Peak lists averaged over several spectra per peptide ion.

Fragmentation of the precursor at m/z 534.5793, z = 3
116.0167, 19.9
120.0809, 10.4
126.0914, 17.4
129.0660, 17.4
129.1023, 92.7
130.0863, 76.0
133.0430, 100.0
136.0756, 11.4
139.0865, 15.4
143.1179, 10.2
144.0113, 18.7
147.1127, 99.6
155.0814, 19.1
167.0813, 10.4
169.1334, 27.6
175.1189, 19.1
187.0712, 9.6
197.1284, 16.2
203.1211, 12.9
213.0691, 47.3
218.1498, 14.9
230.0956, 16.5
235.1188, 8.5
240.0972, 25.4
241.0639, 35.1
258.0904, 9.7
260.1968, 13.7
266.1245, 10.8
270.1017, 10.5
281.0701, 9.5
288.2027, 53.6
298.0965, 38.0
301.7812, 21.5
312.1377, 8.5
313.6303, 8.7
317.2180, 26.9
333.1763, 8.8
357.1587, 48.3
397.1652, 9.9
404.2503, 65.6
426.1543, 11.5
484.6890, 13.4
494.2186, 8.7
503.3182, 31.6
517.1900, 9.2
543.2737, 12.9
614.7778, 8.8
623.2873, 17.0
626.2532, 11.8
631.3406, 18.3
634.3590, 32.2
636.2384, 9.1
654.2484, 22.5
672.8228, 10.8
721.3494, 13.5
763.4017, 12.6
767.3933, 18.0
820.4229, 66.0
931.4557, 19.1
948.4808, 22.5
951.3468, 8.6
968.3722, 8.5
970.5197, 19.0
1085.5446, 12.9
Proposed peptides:
1. C[Carbamidomethyl]PVC[Carbamidomethyl]HQGEMVSGIK, probability 99%
Intensity explained: 68% | Order not shown by the fragments: none
Assigned peaks:
147.11 y1
260.20 y2
317.22 y3
404.25 y4
503.32 y5
634.36 y6
763.40 y7
820.42 y8
948.48 y9
1085.54 y10
543.27 y10++
623.29 y11++
672.82 y12++
721.35 y13++
258.09 b2
357.16 b3
517.19 b4
654.25 b5
968.37 b8
484.69 b8++
129.10 y1-H2O
130.09 y1-NH3
931.46 y9-NH3
614.78 y11-NH3++
636.24 b5-H2O
951.35 b8-NH3
133.04 a1
230.10 a2
626.25 a5
169.13 int PV-CO
187.07 int GE
197.13 int PV
266.12 int HQ
270.10 int C[Carbamidomethyl]H-CO
298.10 int C[Carbamidomethyl]H
397.17 int VC[Carbamidomethyl]H
426.15 int C[Carbamidomethyl]HQ
494.22 int PVC[Carbamidomethyl]H

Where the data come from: The sample was prepared from Escherichia coli. Method used for fragmentation: HCD.